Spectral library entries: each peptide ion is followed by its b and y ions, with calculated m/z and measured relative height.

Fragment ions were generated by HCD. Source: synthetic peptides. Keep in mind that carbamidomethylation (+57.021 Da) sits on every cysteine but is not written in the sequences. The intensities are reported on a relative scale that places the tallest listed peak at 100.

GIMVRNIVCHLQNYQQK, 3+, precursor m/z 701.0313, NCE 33
147.1128	40	y1
171.1128	19	b2
275.1714	20	y2
302.1533	10	b3
392.7285	10	b7^2+
403.2299	3	y3
442.2628	3	b8^2+
522.2781	3	b9^2+
529.7725	17	y8^2+
557.3228	3	b5
566.2933	10	y4
590.8076	66	b10^2+
609.7878	9	y9^2+
647.3495	38	b11^2+
671.3657	26	b6
680.3362	28	y5
711.3788	74	b12^2+
768.4003	100	b13^2+
784.4498	39	b7
808.3948	49	y6
849.9320	69	b14^2+
850.9361	19	y13^2+
883.5182	65	b8
900.4703	11	y14^2+
913.9612	40	b15^2+
921.4789	50	y7
965.9905	21	y15^2+
977.9905	4	b16^2+
1043.5488	80	b9
1058.5377	22	y8
1180.6078	21	b10
1218.5684	12	y9
1293.6919	11	b11

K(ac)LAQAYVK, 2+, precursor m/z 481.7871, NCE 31
147.1128	16	y1
246.1812	13	y2
284.1969	16	b2
355.2340	10	b3
409.2445	13	y3
480.2816	14	y4
483.2926	3	b4
554.3297	7	b5
608.3402	9	y5
679.3774	100	y6
717.3930	2	b6
792.4614	30	y7

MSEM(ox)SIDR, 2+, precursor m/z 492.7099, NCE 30
175.1190	43	y1
219.0798	25	b2
290.1459	27	y2
319.1523	3	y5^2+
348.1224	9	b3
383.6736	4	y6^2+
403.2299	11	y3
427.1896	16	y7^2+
490.2620	59	y4
495.1578	4	b4
637.2974	54	y5
766.3400	47	y6
853.3720	100	y7

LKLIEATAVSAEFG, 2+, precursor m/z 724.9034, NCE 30
223.1077	100	y2
352.1503	7	y3
355.2704	3	b3
420.7631	10	b8^2+
423.1874	3	y4
470.2973	13	b9^2+
510.2195	5	y5
513.8134	9	b10^2+
668.4341	16	b6
769.4818	13	b7
840.5189	29	b8
939.5873	32	b9
1026.6194	11	b10
1097.6565	13	b11
1226.6991	38	b12

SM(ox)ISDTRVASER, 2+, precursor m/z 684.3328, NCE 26
175.1190	25	y1
235.0747	10	b2
348.1588	3	b3
359.2037	2	y6^2+
391.1936	2	y3
409.7276	100	y7^2+
435.1908	2	b4
462.2307	2	y4
467.2411	3	y8^2+
550.2177	7	b5
561.2991	4	y5
567.2991	3	y10^2+
818.4479	6	y7
1193.5466	13	b11

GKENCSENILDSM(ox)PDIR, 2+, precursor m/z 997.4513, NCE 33
175.1190	20	y1
186.1237	15	b2
288.2030	100	y2
315.1663	15	b3
403.2299	1	y3
429.2092	8	b4
500.2827	31	y4
589.2399	3	b5
647.3181	6	y5
676.2719	3	b6
734.3502	30	y6
805.3145	8	b7
849.3771	25	y7
919.3574	8	b8
962.4612	34	y8
1032.4415	12	b9
1075.5452	7	y9
1145.5255	8	b10
1189.5881	9	y10
1260.5525	10	b11
1318.6307	5	y11
1405.6627	10	y12
1679.7363	2	y14
1706.6996	2	b15